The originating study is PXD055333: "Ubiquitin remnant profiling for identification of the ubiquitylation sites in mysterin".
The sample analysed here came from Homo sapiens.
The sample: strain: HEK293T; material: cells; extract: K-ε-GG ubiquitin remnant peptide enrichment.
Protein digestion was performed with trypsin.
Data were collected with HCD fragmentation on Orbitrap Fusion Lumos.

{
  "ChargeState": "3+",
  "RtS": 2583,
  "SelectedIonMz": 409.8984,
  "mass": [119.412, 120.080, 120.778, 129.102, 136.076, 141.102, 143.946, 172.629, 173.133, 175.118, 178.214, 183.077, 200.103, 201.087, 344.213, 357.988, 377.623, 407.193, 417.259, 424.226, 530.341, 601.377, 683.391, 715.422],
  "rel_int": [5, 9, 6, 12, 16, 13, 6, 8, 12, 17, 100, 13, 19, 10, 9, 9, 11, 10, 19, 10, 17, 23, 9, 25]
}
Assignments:
175.12,y1+ +R
417.26,y2+ +K(+114.04)
530.34,y3+ +L
601.38,y4+ +A
715.42,y5+ +N
200.10,b2+ +AQ
183.08,b2-NH3+
Candidate: AQAELNALK(+114.04)R, 0.99
Modified residues: a diglycine remnant of ubiquitin on K9 | Elemental formula: C51H90N18O17 | Mass error: +0.2 ppm | Matched intensity: 34% | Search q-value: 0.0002 | Source protein: Tumor susceptibility gene 101 protein (TSG101, Q99816) | Protein positions: 249-258 | Protein's organism: Homo sapiens | Order taken from the database: A1-Q2, A3-L5